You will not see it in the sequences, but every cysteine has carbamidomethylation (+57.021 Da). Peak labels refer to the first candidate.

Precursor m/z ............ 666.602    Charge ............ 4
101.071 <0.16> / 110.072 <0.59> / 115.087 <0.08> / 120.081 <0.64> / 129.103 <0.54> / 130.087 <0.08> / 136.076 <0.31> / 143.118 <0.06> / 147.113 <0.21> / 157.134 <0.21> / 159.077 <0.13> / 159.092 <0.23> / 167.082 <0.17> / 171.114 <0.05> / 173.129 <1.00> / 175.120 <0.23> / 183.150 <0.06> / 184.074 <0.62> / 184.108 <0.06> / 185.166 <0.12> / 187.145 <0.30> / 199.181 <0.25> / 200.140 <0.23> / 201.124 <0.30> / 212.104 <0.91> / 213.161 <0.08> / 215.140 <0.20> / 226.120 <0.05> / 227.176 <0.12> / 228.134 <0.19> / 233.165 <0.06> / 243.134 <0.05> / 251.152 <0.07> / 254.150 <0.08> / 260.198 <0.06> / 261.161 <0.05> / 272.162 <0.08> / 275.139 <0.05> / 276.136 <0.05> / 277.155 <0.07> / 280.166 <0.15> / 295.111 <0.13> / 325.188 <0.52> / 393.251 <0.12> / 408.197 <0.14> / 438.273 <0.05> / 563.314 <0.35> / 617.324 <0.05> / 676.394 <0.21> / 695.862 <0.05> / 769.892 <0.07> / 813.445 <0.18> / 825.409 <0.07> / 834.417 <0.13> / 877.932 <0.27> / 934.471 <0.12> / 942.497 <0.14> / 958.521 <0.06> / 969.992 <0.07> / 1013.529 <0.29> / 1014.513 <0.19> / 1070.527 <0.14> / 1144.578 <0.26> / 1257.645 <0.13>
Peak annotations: 175.120 = y1, 563.314 = y5, 676.394 = y6, 813.445 = y7, 942.497 = y8, 1013.529 = y9, 1144.578 = y10, 1257.645 = y11, 769.892 = y14++, 834.417 = y15++, 877.932 = y16++, 934.471 = y17++, 969.992 = y18++, 201.124 = b2, 825.409 = y15-H2O++, 280.166 = b3-H2O, 173.129 = a2, 254.150 = internal-LSA-H2O, 272.162 = internal-LSA, 325.188 = internal-IPN, 438.273 = internal-IPNL, 110.072 = immonium H
Best hit: SIPNLLSALSEGSHLMAEHLSSLTR
Confidence: 99%
Modifications: none
Elemental formula: C114H191N33O38S
Monoisotopic mass: 2662.3748 Da
Bond coverage: 14 of 24
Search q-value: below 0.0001

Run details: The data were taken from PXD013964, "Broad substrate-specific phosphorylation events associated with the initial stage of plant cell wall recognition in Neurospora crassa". The specimen is from Neurospora crassa. Experimental condition: strain: FGSC 2489; genotype: wild type; medium: Vogel's salts, pre-grown on 2% sucrose; treatment: cellobiose; dose: 0.5%; time: 2 minute. Peptides were produced with trypsin as the protease. MS instrument: Q Exactive.